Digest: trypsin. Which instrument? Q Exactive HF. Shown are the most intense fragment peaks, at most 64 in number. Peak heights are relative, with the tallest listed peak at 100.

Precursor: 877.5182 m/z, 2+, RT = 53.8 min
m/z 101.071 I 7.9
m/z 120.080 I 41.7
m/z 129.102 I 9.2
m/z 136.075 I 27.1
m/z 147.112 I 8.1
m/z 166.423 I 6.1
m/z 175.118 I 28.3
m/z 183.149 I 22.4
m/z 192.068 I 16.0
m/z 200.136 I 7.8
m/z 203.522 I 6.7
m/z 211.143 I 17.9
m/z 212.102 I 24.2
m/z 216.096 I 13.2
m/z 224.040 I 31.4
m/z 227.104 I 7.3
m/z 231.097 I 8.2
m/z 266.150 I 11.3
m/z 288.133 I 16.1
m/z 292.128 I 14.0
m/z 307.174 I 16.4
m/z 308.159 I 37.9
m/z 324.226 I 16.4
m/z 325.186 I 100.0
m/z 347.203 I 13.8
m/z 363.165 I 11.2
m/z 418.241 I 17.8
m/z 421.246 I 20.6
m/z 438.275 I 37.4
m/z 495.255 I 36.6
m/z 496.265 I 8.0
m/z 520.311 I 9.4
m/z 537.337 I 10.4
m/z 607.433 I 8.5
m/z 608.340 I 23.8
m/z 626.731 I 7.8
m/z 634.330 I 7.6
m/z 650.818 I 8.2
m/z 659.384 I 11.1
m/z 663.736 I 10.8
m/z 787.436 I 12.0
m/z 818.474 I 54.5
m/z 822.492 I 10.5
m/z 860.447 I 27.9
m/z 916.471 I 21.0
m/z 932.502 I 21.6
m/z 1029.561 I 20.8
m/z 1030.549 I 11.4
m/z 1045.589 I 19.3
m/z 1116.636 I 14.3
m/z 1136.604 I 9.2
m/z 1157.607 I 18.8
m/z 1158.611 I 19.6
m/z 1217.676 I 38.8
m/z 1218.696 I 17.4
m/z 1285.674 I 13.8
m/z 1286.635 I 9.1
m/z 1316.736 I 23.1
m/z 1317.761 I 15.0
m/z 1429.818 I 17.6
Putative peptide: NPILVTALNPIIGYQK - secure, 99%
Mods: none
Theoretical neutral mass: 1753.0138 Da
Explained intensity: 55%
Backbone bonds with an ion: 11 of 15
Residues whose order the peaks leave open: N1-P2, P10-I11, G13-Q15
Peaks accounted for: 325.186 b3, 818.474 y7, 1217.676 y11, 308.159 b3-NH3, 438.275 b4, 495.255 y4, 136.075 Imm-Y, 212.102 b2, 608.340 y5, 1316.736 y12, 183.149 internal PI-CO, 932.502 y8, 421.246 b4-NH3, 1045.589 y9, 211.143 internal PI, 1429.818 y13, 324.226 internal PIL, 307.174 b3-H2O, 1116.636 y10, 292.128 internal YQ, 537.337 b5, 520.311 b5-NH3, 129.102 y1-H2O, 147.112 y1, 101.071 Imm-Q